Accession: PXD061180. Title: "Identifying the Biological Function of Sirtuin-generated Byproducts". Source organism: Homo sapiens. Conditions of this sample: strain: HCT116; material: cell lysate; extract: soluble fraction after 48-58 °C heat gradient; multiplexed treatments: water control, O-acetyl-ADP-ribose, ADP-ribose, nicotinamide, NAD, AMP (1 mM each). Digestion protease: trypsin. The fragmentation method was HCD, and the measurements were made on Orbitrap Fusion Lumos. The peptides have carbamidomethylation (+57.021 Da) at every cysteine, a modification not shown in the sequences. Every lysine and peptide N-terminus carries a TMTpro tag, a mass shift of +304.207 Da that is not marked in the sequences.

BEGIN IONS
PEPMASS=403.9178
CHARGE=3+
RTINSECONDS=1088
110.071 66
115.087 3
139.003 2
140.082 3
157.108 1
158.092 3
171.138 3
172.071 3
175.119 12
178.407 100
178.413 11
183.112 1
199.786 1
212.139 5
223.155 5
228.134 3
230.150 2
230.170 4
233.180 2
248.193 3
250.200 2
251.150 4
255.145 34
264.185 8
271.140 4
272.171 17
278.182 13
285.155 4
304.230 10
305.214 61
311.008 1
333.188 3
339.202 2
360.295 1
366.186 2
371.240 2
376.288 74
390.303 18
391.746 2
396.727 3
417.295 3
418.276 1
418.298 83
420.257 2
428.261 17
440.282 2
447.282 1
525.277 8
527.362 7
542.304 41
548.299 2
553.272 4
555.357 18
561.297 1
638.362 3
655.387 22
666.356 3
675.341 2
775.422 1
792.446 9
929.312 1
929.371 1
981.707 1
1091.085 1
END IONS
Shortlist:
  LHLNGVPR 99%
Mods: only the fixed ones; Theoretical neutral mass: 1208.7314 Da; Precursor error: +0.1 ppm; Share of listed intensity explained: 63%; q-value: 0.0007; Source protein: Calpain-7 (CAPN7, Q9Y6W3); Protein positions: 336-343; Measured neutral mass: 1208.732 Da; Residues whose order the peaks leave open: none
Annotation:
175.119,y1
272.171,y2
371.240,y3
428.261,y4
542.304,y5
655.387,y6
792.446,y7
396.727,y7^2
418.298,b1
555.357,b2
278.182,b2^2
391.746,b4^2
420.257,b5^2
157.108,y1-H2O
158.092,y1-NH3
255.145,y2-NH3
525.277,y5-NH3
638.362,y6-NH3
775.422,y7-NH3
390.303,a1
527.362,a2
172.071,internal NG
223.155,internal HL-CO
228.134,internal LN
251.150,internal HL
271.140,internal NGV
285.155,internal LNG
110.071,imm H
305.214,tag ion